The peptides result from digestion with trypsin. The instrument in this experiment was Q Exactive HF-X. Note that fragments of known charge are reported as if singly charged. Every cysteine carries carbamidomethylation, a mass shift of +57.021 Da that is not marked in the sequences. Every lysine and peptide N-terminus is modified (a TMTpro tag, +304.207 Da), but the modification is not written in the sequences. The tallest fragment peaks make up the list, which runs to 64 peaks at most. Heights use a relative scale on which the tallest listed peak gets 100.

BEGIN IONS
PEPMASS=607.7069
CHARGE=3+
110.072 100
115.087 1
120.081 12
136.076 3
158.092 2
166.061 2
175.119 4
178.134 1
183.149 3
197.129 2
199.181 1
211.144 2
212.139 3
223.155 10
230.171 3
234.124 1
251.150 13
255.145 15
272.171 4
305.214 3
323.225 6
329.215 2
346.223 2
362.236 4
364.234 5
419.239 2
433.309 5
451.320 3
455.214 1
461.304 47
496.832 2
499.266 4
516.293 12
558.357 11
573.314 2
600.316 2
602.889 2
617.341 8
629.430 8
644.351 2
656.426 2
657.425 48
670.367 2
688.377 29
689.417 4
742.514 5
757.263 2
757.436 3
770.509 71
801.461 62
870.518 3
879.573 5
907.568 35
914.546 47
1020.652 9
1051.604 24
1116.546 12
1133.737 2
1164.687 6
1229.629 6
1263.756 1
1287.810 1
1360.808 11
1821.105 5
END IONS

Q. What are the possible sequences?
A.
1. GVPVLHLIATPFPR - near certain

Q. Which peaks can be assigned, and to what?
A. 175.12 y1, 272.17 y2, 419.24 y3, 516.29 y4, 617.34 y5, 688.38 y6, 801.46 y7, 914.55 y8, 1051.60 y9, 1164.69 y10, 1263.76 y11, 1360.81 y12, 362.24 b1, 461.30 b2, 558.36 b3, 657.43 b4, 770.51 b5, 907.57 b6, 1020.65 b7, 1133.74 b8, 602.89 b9(2+), 158.09 y1-17, 255.15 y2-17, 499.27 y4-17, 600.32 y5-17, 670.37 y6-18, 1287.81 b10-18, 433.31 a2, 629.43 a4, 742.51 a5, 879.57 a6, 1821.11 precursor, 197.13 internal VP, 223.16 internal LH-28, 251.15 internal LH, 364.23 internal LHL, 110.07 imm. H, 120.08 imm. F, 305.21 tag ion

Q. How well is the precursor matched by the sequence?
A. Error -0.5 ppm vs. calculated m/z 607.7072.

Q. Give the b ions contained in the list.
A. b1, b2, b3, b4, b5, b6, b7, b8 and b9.

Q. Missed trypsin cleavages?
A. The peptide contains none.

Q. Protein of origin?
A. Glutaminyl-peptide cyclotransferase (QPCTL, A0A9F5JCK6), residues 237 to 250.